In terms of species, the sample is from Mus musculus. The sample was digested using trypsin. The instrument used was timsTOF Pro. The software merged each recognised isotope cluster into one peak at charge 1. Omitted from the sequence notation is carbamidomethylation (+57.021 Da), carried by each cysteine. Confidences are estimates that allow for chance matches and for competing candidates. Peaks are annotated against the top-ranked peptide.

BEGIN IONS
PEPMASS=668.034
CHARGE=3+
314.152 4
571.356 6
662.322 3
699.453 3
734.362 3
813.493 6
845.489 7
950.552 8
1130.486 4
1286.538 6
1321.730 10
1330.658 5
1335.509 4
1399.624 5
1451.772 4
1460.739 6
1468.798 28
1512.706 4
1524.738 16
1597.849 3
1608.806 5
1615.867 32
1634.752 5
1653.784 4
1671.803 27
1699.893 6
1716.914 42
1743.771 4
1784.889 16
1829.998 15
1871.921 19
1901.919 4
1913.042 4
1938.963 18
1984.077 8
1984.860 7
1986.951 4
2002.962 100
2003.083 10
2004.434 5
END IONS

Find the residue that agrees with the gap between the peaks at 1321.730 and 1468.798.
The match is phenylalanine (F): gap 147.068, residue mass 147.068.

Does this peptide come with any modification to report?
Nope.

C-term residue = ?
Arginine, written R.

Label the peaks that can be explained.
[(571.36, "y5"), (699.45, "y6"), (813.49, "y7"), (950.55, "y8"), (1321.73, "y12"), (1451.77, "y13-NH3"), (1468.80, "y13"), (1597.85, "y14-H2O"), (1615.87, "y14"), (1699.89, "y15-NH3"), (1716.91, "y15"), (1830.00, "y16"), (1913.04, "y17-H2O")]

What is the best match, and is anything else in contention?
ATLTFFNSAVHNKPSLVR
P(correct): 99%

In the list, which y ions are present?
y5, y6, y7, y8, y12, y13, y14, y15 and y16.